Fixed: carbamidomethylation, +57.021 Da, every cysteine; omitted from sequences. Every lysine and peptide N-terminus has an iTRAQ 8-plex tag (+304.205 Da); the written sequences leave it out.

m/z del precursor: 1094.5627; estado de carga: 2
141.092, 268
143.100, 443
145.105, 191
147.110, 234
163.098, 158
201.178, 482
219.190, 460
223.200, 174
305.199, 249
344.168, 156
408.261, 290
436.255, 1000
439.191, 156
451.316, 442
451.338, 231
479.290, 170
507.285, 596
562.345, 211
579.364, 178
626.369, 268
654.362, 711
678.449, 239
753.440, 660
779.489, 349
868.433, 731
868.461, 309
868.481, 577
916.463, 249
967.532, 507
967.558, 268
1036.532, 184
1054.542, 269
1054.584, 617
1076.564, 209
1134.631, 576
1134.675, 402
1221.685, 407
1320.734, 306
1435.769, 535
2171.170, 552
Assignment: MAFVDVSPEETVQK - near certain, 99%
PTMs: only the fixed ones; Monoisotopic mass: 2187.1707 Da; Precursor mass error: -27.3 ppm; Explained intensity: 53%; Backbone bonds with an ion: 10 of 13; Precursor neutral mass: 2187.111 Da
Matched peaks:
141.092, 268 ?
143.100, 443 ?
145.105, 191 ?
147.110, 234 ?
163.098, 158 ?
201.178, 482 ?
219.190, 460 ?
223.200, 174 ?
305.199, 249 ?
344.168, 156 ?
408.261, 290 a1
436.255, 1000 b1
439.191, 156 ?
451.316, 442 y1
451.338, 231 ?
479.290, 170 a2
507.285, 596 b2
562.345, 211 y2-NH3
579.364, 178 ?
626.369, 268 a3
654.362, 711 b3
678.449, 239 y3
753.440, 660 b4
779.489, 349 y4
868.433, 731 ?
868.461, 309 b5
868.481, 577 ?
916.463, 249 ?
967.532, 507 b6
967.558, 268 ?
1036.532, 184 b7-H2O
1054.542, 269 b7
1054.584, 617 ?
1076.564, 209 ?
1134.631, 576 y7
1134.675, 402 ?
1221.685, 407 y8
1320.734, 306 y9
1435.769, 535 y10
2171.170, 552 ?

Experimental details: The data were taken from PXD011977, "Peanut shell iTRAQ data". The sample material stems from Arachis hypogaea. Conditions of this sample: run type: fraction series; material: shell; extract: high-pH reversed-phase peptide fraction; itraq channels: mixed treatment conditions. The digest was prepared with trypsin. The instrument was TripleTOF 5600.